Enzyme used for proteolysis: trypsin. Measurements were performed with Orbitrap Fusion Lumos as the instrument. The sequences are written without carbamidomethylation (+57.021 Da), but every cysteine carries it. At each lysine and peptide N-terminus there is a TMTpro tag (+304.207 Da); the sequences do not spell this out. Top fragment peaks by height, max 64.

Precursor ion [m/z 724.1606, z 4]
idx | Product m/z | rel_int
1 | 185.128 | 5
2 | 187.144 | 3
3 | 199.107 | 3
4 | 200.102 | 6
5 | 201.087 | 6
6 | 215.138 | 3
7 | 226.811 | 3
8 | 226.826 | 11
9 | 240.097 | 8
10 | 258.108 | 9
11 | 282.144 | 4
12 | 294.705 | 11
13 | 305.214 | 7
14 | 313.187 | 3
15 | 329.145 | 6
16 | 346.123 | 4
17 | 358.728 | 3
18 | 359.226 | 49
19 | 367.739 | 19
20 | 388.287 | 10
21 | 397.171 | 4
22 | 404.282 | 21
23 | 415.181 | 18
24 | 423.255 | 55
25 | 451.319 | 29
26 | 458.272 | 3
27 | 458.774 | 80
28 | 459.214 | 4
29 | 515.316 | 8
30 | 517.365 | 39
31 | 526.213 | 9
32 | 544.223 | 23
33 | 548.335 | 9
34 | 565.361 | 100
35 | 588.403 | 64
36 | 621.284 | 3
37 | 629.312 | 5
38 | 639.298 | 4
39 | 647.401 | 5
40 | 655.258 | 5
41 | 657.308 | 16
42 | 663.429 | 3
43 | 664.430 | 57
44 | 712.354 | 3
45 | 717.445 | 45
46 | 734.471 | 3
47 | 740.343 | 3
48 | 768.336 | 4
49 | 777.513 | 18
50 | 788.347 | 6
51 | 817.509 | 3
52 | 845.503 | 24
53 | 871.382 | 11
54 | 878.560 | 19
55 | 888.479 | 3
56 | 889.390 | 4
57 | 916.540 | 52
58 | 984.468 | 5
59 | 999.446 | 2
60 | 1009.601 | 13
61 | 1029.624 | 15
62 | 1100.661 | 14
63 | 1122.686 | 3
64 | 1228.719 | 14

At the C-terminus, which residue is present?
That is lysine (K).

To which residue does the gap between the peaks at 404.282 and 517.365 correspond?
Taking the difference yields 113.083, in agreement with leucine or isoleucine (L/I), residue mass 113.084.

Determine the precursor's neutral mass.
Take the m/z, subtract 1.00728, multiply what remains by 4, and you get 2892.613 Da.

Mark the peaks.
451.319 [y1 +K] | 565.361 [y2 +N] | 664.430 [y3 +V] | 777.513 [y4 +L] | 878.560 [y5 +T] | 1009.601 [y6 +M] | 1122.686 [y7 +L] | 404.282 [b1 +V] | 517.365 [b2 +L] | 588.403 [b3 +A] | 717.445 [b4 +E] | 845.503 [b5 +Q] | 916.540 [b6 +A] | 1029.624 [b7 +L] | 1100.661 [b8 +A] | 1228.719 [b9 +Q] | 548.335 [y2-NH3] | 647.401 [y3-NH3] | 888.479 [y13-H2O^2+] | 817.509 [a5] | 185.128 [internal LA] | 187.144 [internal TL-CO] | 199.107 [internal PT] | 200.102 [internal QA] | 201.087 [internal AE] | 215.138 [internal TL] | 240.097 [internal EQ-H2O] | 258.108 [internal EQ] | 313.187 [internal QAL] | 329.145 [internal AEQ] | 346.123 [internal TDE] | 415.181 [internal PTTD] | 544.223 [internal PTTDE] | 657.308 [internal PTTDEL] | 305.214 [intact tag]

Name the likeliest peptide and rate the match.
VLAEQALAQPTTDELMTLVNK (very strong, 99%)

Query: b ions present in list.
b1, b2, b3, b4, b5, b6, b7, b8 and b9.

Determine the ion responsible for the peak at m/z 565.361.
Peak m/z 565.361 -> y2: the last 2 residues (NK), charge 1+.

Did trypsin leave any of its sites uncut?
None were missed.